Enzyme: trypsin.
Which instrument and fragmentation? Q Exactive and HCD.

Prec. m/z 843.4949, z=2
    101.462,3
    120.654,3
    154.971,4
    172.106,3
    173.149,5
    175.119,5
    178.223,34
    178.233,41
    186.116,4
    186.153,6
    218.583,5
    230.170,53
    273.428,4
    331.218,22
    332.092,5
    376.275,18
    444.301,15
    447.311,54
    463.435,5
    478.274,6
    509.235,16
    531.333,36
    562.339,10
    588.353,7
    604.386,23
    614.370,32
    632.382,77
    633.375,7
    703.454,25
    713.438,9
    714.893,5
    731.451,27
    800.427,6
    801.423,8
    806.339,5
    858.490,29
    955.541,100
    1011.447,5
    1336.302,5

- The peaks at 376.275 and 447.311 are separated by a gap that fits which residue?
  Observed difference: 71.036. Matching residue: alanine (A). Residue mass: 71.037.

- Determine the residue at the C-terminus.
  K, that is, lysine.

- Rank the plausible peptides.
  [+229.1629]-TLSTVPPQADAK[+229.1629] [0.99]

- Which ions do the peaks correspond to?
  - cleaved tag, 230.170
- b1, 331.218
- y1, 376.275
- b2, 444.301
- y2, 447.311
- y7 2+, 478.274
- int PPQAD, 509.235
- b3, 531.333
- y3, 562.339
- a4, 604.386
- b4-H2O, 614.370
- b4, 632.382
- y4, 633.375
- a5, 703.454
- b5-H2O, 713.438
- b5, 731.451
- y6, 858.490
- y7, 955.541